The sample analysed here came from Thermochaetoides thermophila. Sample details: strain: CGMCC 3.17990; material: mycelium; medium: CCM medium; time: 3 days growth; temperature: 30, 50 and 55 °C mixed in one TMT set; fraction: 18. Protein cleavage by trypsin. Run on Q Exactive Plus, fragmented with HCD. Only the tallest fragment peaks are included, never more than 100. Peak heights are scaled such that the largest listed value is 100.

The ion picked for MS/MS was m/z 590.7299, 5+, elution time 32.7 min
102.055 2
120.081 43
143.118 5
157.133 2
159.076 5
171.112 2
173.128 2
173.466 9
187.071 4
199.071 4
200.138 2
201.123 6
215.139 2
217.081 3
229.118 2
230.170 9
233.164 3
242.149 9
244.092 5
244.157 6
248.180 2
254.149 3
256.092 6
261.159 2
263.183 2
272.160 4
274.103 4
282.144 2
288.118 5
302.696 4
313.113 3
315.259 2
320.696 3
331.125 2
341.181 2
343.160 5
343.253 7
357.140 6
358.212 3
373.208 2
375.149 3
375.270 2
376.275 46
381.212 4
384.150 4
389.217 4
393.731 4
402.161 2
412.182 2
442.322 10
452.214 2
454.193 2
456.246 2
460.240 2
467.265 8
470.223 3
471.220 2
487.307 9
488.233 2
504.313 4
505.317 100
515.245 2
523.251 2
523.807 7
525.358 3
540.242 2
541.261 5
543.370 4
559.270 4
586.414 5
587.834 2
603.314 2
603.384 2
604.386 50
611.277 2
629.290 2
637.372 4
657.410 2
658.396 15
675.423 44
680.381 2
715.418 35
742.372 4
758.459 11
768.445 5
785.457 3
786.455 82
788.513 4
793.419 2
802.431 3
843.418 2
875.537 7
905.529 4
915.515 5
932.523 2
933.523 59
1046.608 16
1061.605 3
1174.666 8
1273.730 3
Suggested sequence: [+229.1629]-IVTDGAFLQVDQSAITGESLAVEK[+229.1629] (confidence 99%)
Calculated mass: 2948.6112 Da
Precursor mass error: +0.6 ppm
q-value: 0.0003
Protein match: Plasma membrane ATPase (CTHT_0008510, G0S027)
Location: 213-236
Precursor neutral mass: 2948.613 Da
Peak assignments: 102.06: immonium E, 120.08: immonium F, 143.12: int AV-CO, 159.08: int SA, 171.11: int AV, 173.13: int VT-CO, 187.07: int GE, 199.07: int TD-H2O, 201.12: int VT, 215.14: int IT, 217.08: int TD, 229.12: int VE, 230.17: cleaved tag, 233.16: int FL-CO, 242.15: int LQ, 244.09: int DQ, 244.16: y2-H2O++, 254.15: int SAI-H2O, 256.09: int TDG-H2O, 261.16: int FL, 272.16: int SAI, 274.10: int TDG, 288.12: int TGE, 302.70: y3++, 313.11: int DQS-H2O, 315.26: a1+, 331.13: int DQS, 343.16: int QVD, 343.25: b1+, 373.21: int SAIT, 375.15: int TGES, 376.28: y1+, 389.22: int FLQ, 402.16: int DQSA, 442.32: b2+, 456.25: int LQVD, 471.22: int QVDQ, 487.31: y2-H2O+, 505.32: y2+, 525.36: b3-H2O+, 543.37: b3+, 604.39: y3+, 657.41: y4-H2O+, 658.40: b4+, 675.42: y4+, 715.42: b5+, 758.46: a6+, 768.45: b6-H2O+, 786.46: b6+, 788.51: y5+, 875.54: y6+, 905.53: a7+, 915.52: b7-H2O+, 933.52: b7+, 1046.61: b8+, 1061.61: y8+, 1174.67: b9+, 1273.73: b10+